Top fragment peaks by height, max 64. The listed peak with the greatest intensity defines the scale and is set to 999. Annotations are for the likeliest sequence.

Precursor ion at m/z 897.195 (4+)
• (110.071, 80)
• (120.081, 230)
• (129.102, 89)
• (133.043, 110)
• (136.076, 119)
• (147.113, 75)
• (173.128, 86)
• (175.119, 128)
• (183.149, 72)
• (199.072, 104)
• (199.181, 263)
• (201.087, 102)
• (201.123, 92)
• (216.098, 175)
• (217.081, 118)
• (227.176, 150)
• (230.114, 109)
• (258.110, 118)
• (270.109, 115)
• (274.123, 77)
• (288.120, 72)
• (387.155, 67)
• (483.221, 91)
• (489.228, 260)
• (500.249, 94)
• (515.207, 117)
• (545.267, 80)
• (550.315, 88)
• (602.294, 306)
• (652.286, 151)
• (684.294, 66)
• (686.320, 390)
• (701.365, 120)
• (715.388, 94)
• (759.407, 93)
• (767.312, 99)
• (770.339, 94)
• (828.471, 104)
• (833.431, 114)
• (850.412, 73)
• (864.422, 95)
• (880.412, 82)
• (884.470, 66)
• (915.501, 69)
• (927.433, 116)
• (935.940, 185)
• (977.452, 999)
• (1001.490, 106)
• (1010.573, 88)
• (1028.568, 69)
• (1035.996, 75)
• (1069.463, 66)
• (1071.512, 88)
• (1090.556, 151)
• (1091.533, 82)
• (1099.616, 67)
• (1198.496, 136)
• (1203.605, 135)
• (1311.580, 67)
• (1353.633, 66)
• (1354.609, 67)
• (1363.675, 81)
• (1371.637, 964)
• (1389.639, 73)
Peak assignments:
y13: 1371.64
y13++: 686.32
y6: 602.29
a2: 199.18
immonium F: 120.08
y18++: 935.94
y4-NH3++: 216.10
b2: 227.18
y7: 701.37
immonium Y: 136.08
int ES: 217.08
y18-NH3++: 927.43
int AES-H2O: 270.11
int TQ: 230.11
y9: 1001.49
b7: 828.47
int ES-H2O: 199.07
int AE: 201.09
y8: 864.42
b6: 715.39
int LS: 201.12
y1-H2O: 129.10
b9-H2O: 1010.57
y21++: 1071.51
int LS-CO: 173.13
y5: 545.27
immonium H: 110.07
y20++: 1036.00
y1: 147.11
y16++: 850.41
int AES: 288.12
b9: 1028.57
b8: 915.50
b10: 1099.62
y13-NH3: 1354.61
y13-H2O: 1353.63
Peptide candidates:
1. LITQMQLSLAESEASLGNTNIPASDHYVGPN(-17.03)GFK (leaning)

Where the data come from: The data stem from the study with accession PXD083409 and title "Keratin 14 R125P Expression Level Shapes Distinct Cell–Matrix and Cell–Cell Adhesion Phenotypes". The origin of the sample is Homo sapiens. Conditions of this sample: material: integrin adhesion complexes from keratinocytes; time: 72 h culture; extract: DTBP-crosslinked integrin adhesion complex isolation, in-gel trypsin digestion. Enzyme: trypsin. The instrument in this experiment was Q Exactive HF.